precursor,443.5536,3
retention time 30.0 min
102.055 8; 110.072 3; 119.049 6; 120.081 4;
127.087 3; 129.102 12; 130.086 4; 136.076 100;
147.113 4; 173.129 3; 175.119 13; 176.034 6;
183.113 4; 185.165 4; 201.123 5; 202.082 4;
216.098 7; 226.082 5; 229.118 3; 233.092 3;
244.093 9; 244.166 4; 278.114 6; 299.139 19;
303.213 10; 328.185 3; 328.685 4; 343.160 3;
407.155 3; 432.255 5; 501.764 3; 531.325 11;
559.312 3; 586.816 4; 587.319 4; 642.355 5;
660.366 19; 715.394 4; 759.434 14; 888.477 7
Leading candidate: YYNEVEVEKR
Match confidence: 99%
Elemental formula: C59H89N15O20
Bonds covered: 8 of 9
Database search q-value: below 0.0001
Measured neutral mass: 1327.639 Da
Residues the ladder does not order: none
Fragment ions:
- 136.076: Imm-Y
- 299.139: a2
- 660.366: y5
- 759.434: y6
- 175.119: y1
- 531.325: y4
- 303.213: y2
- 244.093: int. NE
- 102.055: Imm-E
- 216.098: int. NE-CO
- 888.477: y7
- 278.114: int. YN
- 432.255: y3
- 201.123: int. EV-CO
- 226.082: int. NE-H2O
- 642.355: y5-H2O
- 501.764: y8(2+)
- 407.155: int. YNE
- 328.185: int. VEV
- 229.118: int. EV
- 343.160: int. NEV

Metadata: Source species: Drosophila melanogaster. Digestion enzyme: trypsin. Peptides were fragmented with HCD and the spectra were recorded on Q Exactive.